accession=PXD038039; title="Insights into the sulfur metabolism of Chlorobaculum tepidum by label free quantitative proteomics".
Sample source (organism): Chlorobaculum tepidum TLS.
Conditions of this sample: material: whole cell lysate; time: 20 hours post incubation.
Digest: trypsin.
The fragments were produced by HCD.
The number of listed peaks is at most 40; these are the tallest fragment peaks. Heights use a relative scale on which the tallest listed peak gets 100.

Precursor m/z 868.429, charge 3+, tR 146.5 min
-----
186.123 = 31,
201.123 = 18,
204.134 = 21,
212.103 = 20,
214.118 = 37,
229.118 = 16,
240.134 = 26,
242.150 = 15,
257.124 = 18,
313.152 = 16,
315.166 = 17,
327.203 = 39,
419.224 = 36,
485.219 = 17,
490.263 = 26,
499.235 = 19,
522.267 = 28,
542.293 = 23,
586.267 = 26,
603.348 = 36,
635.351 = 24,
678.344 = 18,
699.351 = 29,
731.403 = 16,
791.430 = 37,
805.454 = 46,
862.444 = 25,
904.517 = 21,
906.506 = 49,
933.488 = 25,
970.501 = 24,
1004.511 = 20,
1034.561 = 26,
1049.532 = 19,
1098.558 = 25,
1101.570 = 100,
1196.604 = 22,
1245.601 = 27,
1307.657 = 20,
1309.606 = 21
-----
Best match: TAQQLYEGIDLGSEGATGLITYM[Oxidation]R
Est. probability: 0.90
Other candidates: -
Explained intensity: 33%; Backbone bonds with an ion: 7 of 23; Residues the ladder does not order: T1-L5, Y6-I9, D10-E14, G15-A16, T17-L19, Y22-R24
Explained peaks:
-----
186.123 = 31 [unassigned],
201.123 = 18 [unassigned],
204.134 = 21 [unassigned],
212.103 = 20 [unassigned],
214.118 = 37 [unassigned],
229.118 = 16 [unassigned],
240.134 = 26 [unassigned],
242.150 = 15 [unassigned],
257.124 = 18 [unassigned],
313.152 = 16 [unassigned],
315.166 = 17 [unassigned],
327.203 = 39 [unassigned],
419.224 = 36 [unassigned],
485.219 = 17 [y3],
490.263 = 26 [unassigned],
499.235 = 19 [unassigned],
522.267 = 28 [y4-CH4SO],
542.293 = 23 [b5],
586.267 = 26 [y4],
603.348 = 36 [unassigned],
635.351 = 24 [y5-CH4SO],
678.344 = 18 [unassigned],
699.351 = 29 [y5],
731.403 = 16 [unassigned],
791.430 = 37 [unassigned],
805.454 = 46 [y7-CH4SO],
862.444 = 25 [unassigned],
904.517 = 21 [unassigned],
906.506 = 49 [y8-CH4SO],
933.488 = 25 [unassigned],
970.501 = 24 [y8],
1004.511 = 20 [b9],
1034.561 = 26 [y10-CH4SO],
1049.532 = 19 [unassigned],
1098.558 = 25 [y10],
1101.570 = 100 [unassigned],
1196.604 = 22 [unassigned],
1245.601 = 27 [unassigned],
1307.657 = 20 [y13-CH4SO],
1309.606 = 21 [unassigned]
-----
Further peaks fit a co-eluting peptide: STKFDVIIIGGGPGGTPAAMQLASQGK, charge 3, m/z 867.79; its peaks: y2 204.134, y4 419.224, y5 490.263, y6 603.348, b6 678.344, y7 731.403, b7 791.430, y8 862.444, b8 904.517, y9 933.488, y11 1101.570